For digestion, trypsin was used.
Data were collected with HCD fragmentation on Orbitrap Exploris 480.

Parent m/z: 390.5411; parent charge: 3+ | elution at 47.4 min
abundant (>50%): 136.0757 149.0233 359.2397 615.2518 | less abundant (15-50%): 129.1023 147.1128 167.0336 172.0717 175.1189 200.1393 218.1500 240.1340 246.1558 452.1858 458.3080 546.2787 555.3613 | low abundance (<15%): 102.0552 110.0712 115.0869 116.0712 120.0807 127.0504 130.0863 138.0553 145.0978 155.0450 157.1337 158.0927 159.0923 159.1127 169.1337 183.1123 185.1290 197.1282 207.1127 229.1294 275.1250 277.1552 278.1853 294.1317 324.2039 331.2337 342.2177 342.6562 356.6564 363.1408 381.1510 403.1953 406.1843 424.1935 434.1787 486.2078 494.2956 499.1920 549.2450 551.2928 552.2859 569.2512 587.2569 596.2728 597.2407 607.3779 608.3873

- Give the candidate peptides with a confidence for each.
  - EGHGAYPVLAR 0.99

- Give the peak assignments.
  {"a1": 102.0552, "immonium H": 110.0712, "immonium Y": 136.0757, "internal-LA-CO": 157.1337, "y1-NH3": 158.0927, "internal-PV-CO": 169.1337, "y1": 175.1189, "internal-LA": 185.1290, "internal-PV": 197.1282, "y2-NH3": 229.1294, "y2": 246.1558, "y5(2+)": 278.1853, "b7(2+)": 356.6564, "y3": 359.2397, "b4-H2O": 363.1408, "b4": 381.1510, "a5": 424.1935, "b5-H2O": 434.1787, "b5": 452.1858, "y4": 458.3080, "y5": 555.3613, "a6": 587.2569, "b6-H2O": 597.2407, "b6": 615.2518}

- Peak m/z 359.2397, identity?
  m/z 359.2397 is identified as y3, representing the last 3 residues (LAR), charge 1+.

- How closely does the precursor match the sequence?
  A theoretical m/z of 390.5402 puts the error at +2.2 ppm.